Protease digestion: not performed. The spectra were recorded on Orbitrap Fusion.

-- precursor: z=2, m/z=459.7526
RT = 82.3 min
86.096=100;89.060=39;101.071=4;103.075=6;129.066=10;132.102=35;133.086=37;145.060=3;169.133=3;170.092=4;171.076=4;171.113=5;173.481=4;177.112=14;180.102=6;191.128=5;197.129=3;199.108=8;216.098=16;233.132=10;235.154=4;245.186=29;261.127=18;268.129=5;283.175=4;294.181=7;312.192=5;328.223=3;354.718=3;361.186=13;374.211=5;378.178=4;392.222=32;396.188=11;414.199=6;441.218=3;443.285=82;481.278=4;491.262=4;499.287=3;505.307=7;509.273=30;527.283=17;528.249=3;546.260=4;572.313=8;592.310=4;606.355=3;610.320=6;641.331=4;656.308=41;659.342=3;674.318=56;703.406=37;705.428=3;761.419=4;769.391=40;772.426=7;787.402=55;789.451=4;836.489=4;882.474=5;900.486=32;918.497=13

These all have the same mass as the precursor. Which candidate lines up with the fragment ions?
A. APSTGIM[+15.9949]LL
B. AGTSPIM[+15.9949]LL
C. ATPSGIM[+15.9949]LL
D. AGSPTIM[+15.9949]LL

AGSPTIM[+15.9949]LL, listed as D. Compare the matched b and y ions: 8 for A, 9 for B, 8 for C and 12 for D.

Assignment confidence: near certain, 99%
Marked peaks: {"imm. L/I": 86.096, "b7": 674.318, "b8": 787.402, "b7-18": 656.308, "b8-18": 769.391, "y6": 703.406, "y1": 132.102, "y3": 392.222, "b6-18": 509.273, "y2": 245.186, "int. IM[+15.9949]": 261.127, "b6": 527.283, "b3": 216.098, "p": 918.497, "b5-18": 396.188, "b2": 129.066, "int. IM[+15.9949]-28": 233.132, "int. PT": 199.108, "int. PTIM[+15.9949]L": 572.313, "y7-18": 772.426, "int. PTI-18": 294.181, "y4": 505.307, "b7-64": 610.320, "b5": 414.199, "y3-18": 374.211, "int. PTI": 312.192, "int. PT-28": 171.113, "a2": 101.071, "y5": 606.355, "a6": 499.287, "y3-64": 328.223, "int. GS": 145.060}